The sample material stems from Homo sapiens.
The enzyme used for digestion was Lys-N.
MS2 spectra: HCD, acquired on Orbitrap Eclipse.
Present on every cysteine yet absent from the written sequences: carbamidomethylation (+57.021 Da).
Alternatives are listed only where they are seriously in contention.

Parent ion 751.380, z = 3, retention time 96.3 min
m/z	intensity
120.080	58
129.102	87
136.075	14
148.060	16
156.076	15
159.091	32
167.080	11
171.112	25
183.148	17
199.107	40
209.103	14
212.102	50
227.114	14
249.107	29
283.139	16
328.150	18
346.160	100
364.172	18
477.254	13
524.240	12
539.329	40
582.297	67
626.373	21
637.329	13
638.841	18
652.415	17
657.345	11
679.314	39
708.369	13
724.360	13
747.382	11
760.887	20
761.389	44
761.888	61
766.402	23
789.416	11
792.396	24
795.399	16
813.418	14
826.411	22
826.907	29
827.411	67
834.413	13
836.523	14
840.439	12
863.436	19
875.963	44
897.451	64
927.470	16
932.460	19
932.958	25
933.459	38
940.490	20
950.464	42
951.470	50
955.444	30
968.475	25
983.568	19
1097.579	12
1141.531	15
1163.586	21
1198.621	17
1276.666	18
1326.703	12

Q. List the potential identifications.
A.
- KRNLNPIFNESFAFDIPTE	high, 99%

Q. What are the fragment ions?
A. 120.080 [imm(F)]; 148.060 [y1]; 249.107 [y2]; 328.150 [y3-H2O]; 346.160 [y3]; 626.373 [b5]; 657.345 [b11++]; 766.402 [b13++]; 897.451 [b15++]; 983.568 [b8]
Probable second peptide in the scan: KVADALTNAVAHVDDMPNALSALSDLHAH, charge 4, m/z 749.88; its peaks: 156.076 [y1]; 227.114 [y2]; 364.172 [y3]; 477.254 [y4]; 679.314 [y6]; 792.396 [y7]; 863.436 [y8]; 950.464 [y9]